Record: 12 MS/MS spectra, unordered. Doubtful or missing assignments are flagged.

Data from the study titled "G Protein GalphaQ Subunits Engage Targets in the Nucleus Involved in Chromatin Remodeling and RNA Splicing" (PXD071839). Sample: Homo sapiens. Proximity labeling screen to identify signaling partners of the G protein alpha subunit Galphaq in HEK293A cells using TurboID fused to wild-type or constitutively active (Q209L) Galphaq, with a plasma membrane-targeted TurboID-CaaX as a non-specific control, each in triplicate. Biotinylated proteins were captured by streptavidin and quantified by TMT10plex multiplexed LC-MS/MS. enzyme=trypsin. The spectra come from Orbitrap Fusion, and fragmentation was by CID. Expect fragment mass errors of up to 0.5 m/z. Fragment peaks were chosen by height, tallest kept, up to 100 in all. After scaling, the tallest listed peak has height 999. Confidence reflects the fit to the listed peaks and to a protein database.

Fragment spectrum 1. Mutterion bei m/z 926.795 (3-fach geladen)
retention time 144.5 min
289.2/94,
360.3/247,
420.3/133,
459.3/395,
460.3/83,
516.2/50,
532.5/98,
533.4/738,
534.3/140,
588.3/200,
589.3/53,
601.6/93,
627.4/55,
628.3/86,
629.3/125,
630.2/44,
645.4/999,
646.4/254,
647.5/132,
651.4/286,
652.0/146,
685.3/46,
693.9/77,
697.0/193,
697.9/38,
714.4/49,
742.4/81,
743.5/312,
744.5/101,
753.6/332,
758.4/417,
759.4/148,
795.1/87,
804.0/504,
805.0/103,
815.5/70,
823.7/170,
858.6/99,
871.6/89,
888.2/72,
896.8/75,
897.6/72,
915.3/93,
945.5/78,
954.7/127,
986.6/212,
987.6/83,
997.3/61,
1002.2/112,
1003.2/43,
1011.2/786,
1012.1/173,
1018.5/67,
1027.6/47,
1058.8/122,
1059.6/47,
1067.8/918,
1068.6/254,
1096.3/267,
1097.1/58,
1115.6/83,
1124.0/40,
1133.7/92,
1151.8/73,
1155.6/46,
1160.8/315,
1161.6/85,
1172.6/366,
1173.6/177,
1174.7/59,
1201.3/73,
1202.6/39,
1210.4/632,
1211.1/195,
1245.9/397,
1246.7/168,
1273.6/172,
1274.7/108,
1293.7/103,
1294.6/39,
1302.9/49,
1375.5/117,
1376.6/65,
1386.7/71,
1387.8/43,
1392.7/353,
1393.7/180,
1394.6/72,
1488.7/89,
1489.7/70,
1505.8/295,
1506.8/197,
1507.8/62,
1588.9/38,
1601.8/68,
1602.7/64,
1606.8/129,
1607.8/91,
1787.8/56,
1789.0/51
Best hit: [+304.2071]-DIPLDC[+57.0215]DC[+57.0215]VLTGEDILGEVANR
Confidence: 0.99
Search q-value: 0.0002
Species: Homo sapiens
Residues whose order the peaks leave open: P3-D5, C6-D7, C8-V9
Labelled peaks:
y2	289.2
y3	360.3
y4	459.3
y5	588.3
y6	645.4
y7	758.4
y8	871.6
y9	986.6
y10	1115.6
y11	1172.6
y12	1273.6
y13	1386.7
y13^2+	693.9
b1	420.3
b2	533.4
b5	858.6
b7	1133.7
b9	1392.7
b9^2+	697.0
b10	1505.8
b10^2+	753.6
b11	1606.8
b11^2+	804.0
b14^2+	954.7
b15^2+	1011.2
b16^2+	1067.8
b17^2+	1096.3
b18^2+	1160.8
b19^2+	1210.4
b20^2+	1245.9
b21^2+	1302.9
y6-H2O	627.4
y11-NH3	1155.6
b11-H2O	1588.9
b11-H2O^2+	795.1
b14-H2O^2+	945.5
b15-H2O^2+	1002.2
b16-H2O^2+	1058.8
b18-H2O^2+	1151.8
b19-H2O^2+	1201.3
y6-NH3 or y12-H2O^2+	628.3
b4 or y14^2+	743.5
y15^2+ or b12-H2O^2+	823.7
b8 or b21-H2O^2+	1293.7
y4 13C	460.3
b2 13C	534.3
y5 13C	589.3
y6 13C	646.4
y7 13C	759.4
y9 13C	987.6
y11 13C	1173.6
y12 13C	1274.7
y13 13C	1387.8
b9 13C	1393.7
b10 13C	1506.8
b11 13C	1607.8

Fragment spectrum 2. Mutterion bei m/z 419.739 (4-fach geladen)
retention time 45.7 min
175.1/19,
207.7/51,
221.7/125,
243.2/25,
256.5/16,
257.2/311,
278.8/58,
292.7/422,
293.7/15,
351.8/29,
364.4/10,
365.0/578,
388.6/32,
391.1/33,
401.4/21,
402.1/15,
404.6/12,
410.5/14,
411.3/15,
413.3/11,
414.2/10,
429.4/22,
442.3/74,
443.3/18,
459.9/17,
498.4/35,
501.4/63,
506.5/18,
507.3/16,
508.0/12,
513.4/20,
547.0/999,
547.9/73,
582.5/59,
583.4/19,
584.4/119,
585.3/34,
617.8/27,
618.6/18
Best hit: [+304.2071]-HAAPGK[+304.2071]DTDR
Confidence: 0.99
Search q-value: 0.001
Species: Homo sapiens
Residues whose order the peaks leave open: G5-D7, T8-R10
Labelled peaks:
y3	391.1
y6^2+	498.4
y7^2+	547.0
y7^3+	365.0
y8^2+	582.5
y9^2+	617.8
b1	442.3
b1^2+	221.7
b2	513.4
b2^2+	257.2
b3	584.4
b3^2+	292.7
b1 13C	443.3
b3 13C	585.3

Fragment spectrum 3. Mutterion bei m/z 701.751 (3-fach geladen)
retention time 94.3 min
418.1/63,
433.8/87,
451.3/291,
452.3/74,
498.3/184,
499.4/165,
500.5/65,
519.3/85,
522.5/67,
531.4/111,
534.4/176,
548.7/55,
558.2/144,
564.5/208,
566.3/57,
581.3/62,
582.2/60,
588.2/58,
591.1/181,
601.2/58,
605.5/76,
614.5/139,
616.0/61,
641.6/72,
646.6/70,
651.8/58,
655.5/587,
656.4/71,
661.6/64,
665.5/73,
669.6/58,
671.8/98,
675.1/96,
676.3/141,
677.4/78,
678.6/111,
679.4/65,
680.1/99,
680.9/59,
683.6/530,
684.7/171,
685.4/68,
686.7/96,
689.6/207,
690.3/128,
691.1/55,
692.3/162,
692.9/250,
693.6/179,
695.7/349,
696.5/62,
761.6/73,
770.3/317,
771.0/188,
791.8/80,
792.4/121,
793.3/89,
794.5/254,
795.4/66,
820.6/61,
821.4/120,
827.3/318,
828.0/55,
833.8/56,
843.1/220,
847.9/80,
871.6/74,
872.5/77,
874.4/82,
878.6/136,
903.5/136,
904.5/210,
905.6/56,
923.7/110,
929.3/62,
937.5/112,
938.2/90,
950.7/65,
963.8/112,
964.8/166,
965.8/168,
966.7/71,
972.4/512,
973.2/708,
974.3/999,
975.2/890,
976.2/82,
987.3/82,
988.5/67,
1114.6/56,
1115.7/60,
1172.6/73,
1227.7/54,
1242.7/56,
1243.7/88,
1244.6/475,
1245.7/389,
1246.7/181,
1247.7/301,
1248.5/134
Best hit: [+304.2071]-K[+304.2071]ESNLETELK[+304.2071]
Confidence: 0.99
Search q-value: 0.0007
Species: Homo sapiens
Residues whose order the peaks leave open: K1-E2, S3-N4
Labelled peaks:
y1	451.3
y2	564.5
y3	693.6
y4	794.5
y5	923.7
y6^2+	519.3
b2^2+	433.8
b4^2+	534.4
b5^2+	591.1
b6^2+	655.5
b8^2+	770.3
b9^2+	827.3
p-H2O^3+	695.7
y1 13C	452.3
y4 13C	795.4

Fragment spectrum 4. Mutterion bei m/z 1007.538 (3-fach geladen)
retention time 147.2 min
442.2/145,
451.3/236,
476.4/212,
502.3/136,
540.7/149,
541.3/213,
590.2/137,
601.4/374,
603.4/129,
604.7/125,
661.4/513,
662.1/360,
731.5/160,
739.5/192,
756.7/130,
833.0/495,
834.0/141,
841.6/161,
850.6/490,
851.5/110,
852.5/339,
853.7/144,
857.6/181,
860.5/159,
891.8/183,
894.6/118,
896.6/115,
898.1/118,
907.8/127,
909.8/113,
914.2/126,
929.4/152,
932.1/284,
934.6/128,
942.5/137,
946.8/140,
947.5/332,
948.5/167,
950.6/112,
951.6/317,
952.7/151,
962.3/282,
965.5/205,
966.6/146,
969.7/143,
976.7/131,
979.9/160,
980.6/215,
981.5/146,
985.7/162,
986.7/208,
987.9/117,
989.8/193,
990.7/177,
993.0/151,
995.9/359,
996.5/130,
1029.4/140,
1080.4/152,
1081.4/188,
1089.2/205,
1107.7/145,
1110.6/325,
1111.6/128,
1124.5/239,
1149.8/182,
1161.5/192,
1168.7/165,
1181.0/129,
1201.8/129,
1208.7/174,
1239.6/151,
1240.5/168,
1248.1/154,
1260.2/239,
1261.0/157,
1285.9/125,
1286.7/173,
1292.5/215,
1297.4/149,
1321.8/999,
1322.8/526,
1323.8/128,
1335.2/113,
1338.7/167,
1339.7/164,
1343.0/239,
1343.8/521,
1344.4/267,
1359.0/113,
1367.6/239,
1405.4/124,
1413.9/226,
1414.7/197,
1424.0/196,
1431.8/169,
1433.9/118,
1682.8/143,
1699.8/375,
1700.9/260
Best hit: [+304.2071]-GTLYIVEQIPTYVEYSEQTDVLR
Confidence: 0.99
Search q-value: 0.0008
Species: Homo sapiens
Residues whose order the peaks leave open: G1-Y4, E7-Q8, P10-Y12, D20-L22
Labelled peaks:
y4	502.3
y5	603.4
y6	731.5
y7	860.5
y8	947.5
y9	1110.6
y10	1239.6
y11	1338.7
y14	1699.8
y14^2+	850.6
b4	739.5
b5	852.5
b6	951.6
b8	1208.7
b9	1321.8
b13^2+	891.8
b16^2+	1081.4
b19^2+	1260.2
b22^2+	1424.0
b12-H2O^2+	833.0
b5 13C	853.7
y8 13C	948.5
b6 13C	952.7
y9 13C	1111.6
b9 13C	1322.8
y11 13C	1339.7
y14 13C	1700.9

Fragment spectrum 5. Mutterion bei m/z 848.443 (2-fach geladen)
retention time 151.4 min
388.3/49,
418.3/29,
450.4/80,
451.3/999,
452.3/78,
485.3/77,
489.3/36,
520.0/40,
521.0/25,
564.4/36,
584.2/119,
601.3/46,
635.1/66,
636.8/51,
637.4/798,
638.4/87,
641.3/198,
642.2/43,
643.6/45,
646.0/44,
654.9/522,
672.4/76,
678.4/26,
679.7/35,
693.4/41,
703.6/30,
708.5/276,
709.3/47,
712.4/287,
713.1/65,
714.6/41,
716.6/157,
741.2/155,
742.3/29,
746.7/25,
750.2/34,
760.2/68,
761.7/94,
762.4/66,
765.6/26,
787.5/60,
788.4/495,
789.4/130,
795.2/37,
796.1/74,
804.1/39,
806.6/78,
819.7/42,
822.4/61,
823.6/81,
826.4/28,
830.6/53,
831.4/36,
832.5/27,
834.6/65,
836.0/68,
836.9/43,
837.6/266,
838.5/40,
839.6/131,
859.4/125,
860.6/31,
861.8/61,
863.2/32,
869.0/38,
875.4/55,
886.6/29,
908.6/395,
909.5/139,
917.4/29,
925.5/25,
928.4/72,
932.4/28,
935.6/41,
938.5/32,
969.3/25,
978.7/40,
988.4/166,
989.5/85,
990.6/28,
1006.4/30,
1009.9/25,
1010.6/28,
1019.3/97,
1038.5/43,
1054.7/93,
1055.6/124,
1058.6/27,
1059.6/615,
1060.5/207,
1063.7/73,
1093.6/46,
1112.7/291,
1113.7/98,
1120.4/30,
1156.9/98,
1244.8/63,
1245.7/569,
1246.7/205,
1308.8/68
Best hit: [+42.0106]-MVDPVGFAEAWK[+304.2071]
Confidence: 0.99
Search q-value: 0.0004
Species: Homo sapiens
Residues whose order the peaks leave open: M1-V2
Labelled peaks:
y1	451.3
y2	637.4
y3	708.5
y4	837.6
y5	908.6
y6	1055.6
y7	1112.7
y9	1308.8
y9^2+	654.9
y10^2+	712.4
b3	388.3
b4	485.3
b5	584.2
b6	641.3
b7	788.4
b8	859.4
b9	988.4
b10	1059.6
b11	1245.7
p-H2O^2+	839.6
y1 13C	452.3
y2 13C	638.4
b6 13C	642.2
y3 13C	709.3
b7 13C	789.4
y4 13C	838.5
b8 13C	860.6
y5 13C	909.5
b9 13C	989.5
b10 13C	1060.5
y7 13C	1113.7
b11 13C	1246.7

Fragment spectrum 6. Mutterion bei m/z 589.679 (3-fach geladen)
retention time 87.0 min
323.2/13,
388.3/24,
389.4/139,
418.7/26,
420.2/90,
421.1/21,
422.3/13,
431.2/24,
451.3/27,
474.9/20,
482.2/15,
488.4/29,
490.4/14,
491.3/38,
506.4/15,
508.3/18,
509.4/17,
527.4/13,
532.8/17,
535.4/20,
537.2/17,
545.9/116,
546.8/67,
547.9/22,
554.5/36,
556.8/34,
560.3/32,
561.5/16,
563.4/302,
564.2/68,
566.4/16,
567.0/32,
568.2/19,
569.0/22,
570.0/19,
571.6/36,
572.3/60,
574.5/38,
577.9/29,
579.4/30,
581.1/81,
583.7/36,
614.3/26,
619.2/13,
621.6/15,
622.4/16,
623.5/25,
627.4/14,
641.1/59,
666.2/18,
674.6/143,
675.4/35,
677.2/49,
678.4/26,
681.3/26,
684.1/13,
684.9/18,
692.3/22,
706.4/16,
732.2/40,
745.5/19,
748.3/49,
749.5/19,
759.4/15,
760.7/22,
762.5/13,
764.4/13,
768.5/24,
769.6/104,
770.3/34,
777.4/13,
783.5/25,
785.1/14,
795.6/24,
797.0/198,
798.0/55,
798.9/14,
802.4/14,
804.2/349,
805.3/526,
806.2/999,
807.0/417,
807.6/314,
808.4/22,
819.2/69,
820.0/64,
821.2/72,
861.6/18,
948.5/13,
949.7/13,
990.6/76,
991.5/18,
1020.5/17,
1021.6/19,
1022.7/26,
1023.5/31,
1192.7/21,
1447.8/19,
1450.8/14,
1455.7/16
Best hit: [+304.2071]-DQEALEAVK[+304.2071]R
Confidence: 0.90
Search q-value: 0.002
Species: Homo sapiens
Residues whose order the peaks leave open: Q2-E3, A7-V8
Labelled peaks:
y4^2+	389.4
y7^2+	545.9
y9^2+	674.6
b1	420.2
b3	677.2
b4	748.3
b5^2+	431.2
b6	990.6
b8^2+	581.1
b9^2+	797.0
b1 13C	421.1
b3 13C	678.4
b4 13C	749.5
b6 13C	991.5

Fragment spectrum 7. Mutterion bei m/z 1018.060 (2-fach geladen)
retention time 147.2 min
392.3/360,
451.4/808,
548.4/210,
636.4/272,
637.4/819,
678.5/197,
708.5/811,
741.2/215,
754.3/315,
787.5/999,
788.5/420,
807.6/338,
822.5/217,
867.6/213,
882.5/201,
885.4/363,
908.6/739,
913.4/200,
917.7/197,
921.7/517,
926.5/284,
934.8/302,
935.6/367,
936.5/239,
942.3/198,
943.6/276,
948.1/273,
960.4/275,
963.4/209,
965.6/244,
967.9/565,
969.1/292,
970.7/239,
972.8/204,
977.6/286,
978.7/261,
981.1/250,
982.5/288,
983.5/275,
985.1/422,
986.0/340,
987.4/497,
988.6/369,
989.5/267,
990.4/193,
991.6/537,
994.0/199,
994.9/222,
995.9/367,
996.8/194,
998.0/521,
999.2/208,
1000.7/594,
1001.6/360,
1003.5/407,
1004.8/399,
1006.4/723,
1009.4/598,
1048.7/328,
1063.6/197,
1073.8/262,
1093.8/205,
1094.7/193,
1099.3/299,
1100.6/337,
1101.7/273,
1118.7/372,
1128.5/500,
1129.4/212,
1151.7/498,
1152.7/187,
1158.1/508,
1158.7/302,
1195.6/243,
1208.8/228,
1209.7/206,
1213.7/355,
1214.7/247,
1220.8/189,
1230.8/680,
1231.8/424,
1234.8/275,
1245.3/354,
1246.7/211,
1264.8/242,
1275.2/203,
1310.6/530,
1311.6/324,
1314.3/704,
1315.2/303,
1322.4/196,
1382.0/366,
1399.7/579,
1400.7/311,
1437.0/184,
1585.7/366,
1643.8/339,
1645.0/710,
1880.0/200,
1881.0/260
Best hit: [+304.2071]-SPFWILSIPSEDIAR
Confidence: 0.90
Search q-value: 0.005
Species: Homo sapiens
Residues whose order the peaks leave open: P2-F3, S7-I8, P9-R15
Labelled peaks:
y7	787.5
y9	987.4
y10	1100.6
y11	1213.7
y12	1399.7
y14	1643.8
b1	392.3
b3	636.4
b4	822.5
b5	935.6
b6	1048.7
y8-H2O	882.5
y11-H2O	1195.6
p-H2O^2+	1009.4
y7 13C	788.5
b5 13C	936.5
y9 13C	988.6
y10 13C	1101.7
y11 13C	1214.7
y12 13C	1400.7

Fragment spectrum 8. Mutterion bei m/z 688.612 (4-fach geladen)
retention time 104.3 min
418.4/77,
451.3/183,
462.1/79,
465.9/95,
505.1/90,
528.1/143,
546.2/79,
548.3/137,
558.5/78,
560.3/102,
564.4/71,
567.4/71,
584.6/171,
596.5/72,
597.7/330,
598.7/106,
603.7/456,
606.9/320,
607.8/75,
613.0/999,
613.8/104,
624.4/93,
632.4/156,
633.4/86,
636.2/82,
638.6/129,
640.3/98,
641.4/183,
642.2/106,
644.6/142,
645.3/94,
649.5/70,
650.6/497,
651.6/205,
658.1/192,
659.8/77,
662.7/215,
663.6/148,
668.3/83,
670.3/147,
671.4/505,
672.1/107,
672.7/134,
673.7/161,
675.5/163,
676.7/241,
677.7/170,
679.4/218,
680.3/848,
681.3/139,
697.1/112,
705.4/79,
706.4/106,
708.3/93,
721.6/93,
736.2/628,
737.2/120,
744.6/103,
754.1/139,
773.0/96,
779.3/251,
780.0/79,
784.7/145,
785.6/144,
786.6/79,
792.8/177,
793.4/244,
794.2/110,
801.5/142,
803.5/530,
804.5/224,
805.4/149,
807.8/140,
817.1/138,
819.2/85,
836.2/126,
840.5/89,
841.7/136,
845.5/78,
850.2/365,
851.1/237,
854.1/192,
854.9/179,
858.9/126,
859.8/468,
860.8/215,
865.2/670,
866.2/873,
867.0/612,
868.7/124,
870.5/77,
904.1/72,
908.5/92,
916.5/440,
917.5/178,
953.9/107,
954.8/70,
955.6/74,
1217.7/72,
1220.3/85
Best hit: [+304.2071]-SLGSMK[+304.2071]EENNHLQEELER
Confidence: 0.99
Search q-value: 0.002
Species: Homo sapiens
Residues whose order the peaks leave open: S1-S4, M5-K6, Q13-E14, E15-E17
Labelled peaks:
y4	546.2
y6	803.5
y7	916.5
y9^2+	584.6
y10^2+	641.4
b4	649.5
b6^2+	606.9
b7^2+	671.4
b10^2+	850.2
b11^3+	613.0
b12^3+	650.6
b17^3+	859.8
b8^2+ or b14^3+	736.2
y6 13C	804.5
y7 13C	917.5

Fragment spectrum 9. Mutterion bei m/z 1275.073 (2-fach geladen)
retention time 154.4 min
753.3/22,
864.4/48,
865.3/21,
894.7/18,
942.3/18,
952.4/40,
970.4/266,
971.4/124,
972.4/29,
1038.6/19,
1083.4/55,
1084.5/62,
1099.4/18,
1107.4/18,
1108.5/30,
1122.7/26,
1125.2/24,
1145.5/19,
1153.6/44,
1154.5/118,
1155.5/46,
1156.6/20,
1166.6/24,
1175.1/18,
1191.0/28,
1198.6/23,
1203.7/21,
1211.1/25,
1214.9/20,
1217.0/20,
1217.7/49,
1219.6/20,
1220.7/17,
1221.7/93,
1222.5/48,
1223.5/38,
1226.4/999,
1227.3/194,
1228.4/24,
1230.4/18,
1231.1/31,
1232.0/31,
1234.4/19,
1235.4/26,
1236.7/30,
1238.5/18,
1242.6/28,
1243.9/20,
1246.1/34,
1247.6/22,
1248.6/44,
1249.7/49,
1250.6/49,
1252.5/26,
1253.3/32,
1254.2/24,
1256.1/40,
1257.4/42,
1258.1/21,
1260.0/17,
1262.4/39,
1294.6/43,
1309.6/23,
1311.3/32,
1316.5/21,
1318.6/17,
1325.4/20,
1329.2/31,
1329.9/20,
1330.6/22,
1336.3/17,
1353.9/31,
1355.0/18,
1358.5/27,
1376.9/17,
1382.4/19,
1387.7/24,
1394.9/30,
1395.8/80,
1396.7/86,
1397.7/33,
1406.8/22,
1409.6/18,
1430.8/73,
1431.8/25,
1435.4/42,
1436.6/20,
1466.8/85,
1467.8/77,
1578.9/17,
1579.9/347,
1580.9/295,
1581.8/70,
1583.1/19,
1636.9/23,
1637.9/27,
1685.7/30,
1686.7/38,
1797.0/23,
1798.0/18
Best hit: [+304.2071]-MISDISSDIEALGC[+57.0215]SMDQDSA
Confidence: 0.90
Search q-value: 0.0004
Species: Homo sapiens
Residues whose order the peaks leave open: M1-I5, S6-D8, I9-E10, S15-A21
Labelled peaks:
y7	753.3
y9	970.4
y10	1083.4
y11	1154.5
y13	1396.7
y16	1685.7
b5	864.4
b8	1153.6
b10	1395.8
b11	1466.8
b12	1579.9
b13	1636.9
b14	1797.0
y9-H2O	952.4
b9-H2O	1248.6
b5 13C	865.3
y9 13C	971.4
y11 13C	1155.5
y13 13C	1397.7
b11 13C	1467.8
b12 13C	1580.9
b13 13C	1637.9
y16 13C	1686.7
b14 13C	1798.0

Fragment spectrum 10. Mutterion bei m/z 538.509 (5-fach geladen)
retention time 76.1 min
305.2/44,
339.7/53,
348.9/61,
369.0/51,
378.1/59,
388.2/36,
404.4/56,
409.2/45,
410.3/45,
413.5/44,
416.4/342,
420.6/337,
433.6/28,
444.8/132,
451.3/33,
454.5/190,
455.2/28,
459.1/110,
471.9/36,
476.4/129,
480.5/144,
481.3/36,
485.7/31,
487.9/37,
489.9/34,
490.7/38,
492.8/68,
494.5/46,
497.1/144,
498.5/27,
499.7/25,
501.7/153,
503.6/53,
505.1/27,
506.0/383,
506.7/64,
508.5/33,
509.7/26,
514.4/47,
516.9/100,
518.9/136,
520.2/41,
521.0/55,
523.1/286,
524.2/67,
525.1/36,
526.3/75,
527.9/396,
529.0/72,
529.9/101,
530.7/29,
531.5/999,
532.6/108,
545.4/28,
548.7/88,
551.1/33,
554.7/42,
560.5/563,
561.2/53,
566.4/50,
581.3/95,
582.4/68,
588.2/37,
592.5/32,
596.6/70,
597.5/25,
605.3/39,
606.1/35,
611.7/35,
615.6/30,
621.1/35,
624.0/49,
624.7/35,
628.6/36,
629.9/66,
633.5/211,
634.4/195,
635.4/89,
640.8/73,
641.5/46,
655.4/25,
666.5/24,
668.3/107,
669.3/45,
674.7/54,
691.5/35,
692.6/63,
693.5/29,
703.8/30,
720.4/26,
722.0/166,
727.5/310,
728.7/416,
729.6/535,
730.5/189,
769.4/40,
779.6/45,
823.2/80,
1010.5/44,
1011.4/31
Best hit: [+304.2071]-K[+304.2071]VAHSDK[+304.2071]PGSTSTASFR
Confidence: 0.99
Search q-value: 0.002
Species: Homo sapiens
Residues whose order the peaks leave open: K1-A3, S5-D6, P8-S10, S15-R17
Labelled peaks:
y3	409.2
y4	480.5
y5	581.3
y6	668.3
y7	769.4
y10	1010.5
y10^2+	506.0
y11^2+	722.0
y13^2+	823.2
b3^2+	454.5
b4^2+	523.1
y6 13C	669.3
y10 13C	1011.4

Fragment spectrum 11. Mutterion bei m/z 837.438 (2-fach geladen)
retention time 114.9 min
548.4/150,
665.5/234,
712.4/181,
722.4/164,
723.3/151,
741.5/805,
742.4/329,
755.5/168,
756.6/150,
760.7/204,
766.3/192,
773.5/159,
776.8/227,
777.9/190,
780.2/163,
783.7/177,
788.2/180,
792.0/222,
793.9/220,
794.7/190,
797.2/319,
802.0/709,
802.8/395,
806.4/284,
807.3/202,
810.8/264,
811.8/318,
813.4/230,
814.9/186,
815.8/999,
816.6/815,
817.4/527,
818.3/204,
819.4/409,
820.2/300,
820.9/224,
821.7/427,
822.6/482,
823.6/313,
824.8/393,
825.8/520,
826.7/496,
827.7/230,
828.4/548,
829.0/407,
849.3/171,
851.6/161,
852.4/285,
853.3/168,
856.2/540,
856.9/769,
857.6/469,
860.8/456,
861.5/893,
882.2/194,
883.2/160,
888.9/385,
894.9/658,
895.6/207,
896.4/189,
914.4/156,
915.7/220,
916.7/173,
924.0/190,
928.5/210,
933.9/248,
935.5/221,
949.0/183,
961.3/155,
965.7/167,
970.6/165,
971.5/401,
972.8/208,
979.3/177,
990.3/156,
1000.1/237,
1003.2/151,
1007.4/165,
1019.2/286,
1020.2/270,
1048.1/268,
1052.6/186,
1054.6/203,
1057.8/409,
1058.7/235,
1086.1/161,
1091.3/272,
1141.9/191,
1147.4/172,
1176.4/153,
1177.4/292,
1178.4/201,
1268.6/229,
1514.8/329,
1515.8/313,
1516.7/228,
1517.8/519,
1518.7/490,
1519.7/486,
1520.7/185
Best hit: [+304.2071]-TTIC[+57.0215]NLYTMPR
Confidence: 0.60
Competing matches: something unlisted, probability 0.40
Labelled peaks:
y8	1054.6
y10	1268.6
b6	1007.4
p-H2O^2+	828.4

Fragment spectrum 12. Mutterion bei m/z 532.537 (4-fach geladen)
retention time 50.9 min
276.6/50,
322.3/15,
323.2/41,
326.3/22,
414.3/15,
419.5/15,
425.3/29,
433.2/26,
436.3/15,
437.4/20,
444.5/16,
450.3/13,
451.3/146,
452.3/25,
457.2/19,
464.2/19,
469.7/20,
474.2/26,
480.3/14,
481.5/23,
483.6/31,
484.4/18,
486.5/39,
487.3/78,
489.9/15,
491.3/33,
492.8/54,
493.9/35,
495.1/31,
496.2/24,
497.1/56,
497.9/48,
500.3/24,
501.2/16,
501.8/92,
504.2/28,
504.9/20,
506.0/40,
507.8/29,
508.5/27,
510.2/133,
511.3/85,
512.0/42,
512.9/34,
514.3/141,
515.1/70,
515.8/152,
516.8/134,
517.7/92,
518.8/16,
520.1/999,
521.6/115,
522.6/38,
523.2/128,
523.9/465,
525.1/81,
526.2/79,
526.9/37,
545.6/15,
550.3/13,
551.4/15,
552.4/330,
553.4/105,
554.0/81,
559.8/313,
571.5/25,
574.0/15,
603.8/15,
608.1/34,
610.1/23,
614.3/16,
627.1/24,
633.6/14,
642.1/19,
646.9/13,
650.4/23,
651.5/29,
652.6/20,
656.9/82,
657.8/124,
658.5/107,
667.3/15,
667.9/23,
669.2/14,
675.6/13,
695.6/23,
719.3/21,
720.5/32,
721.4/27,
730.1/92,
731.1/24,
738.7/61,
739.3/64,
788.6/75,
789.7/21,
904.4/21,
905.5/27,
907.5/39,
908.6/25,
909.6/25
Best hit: [+304.2071]-ASSHSSQTQGGGSVTK[+304.2071]
Confidence: 0.99
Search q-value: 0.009
Species: Homo sapiens
Residues whose order the peaks leave open: A1-Q9, G10-S13
Labelled peaks:
y1	451.3
y2	552.4
y3	651.5
y7	909.6
y8-H2O^2+	510.2
b11-H2O^2+	657.8
b13-H2O^2+	730.1
y1 13C	452.3
y2 13C	553.4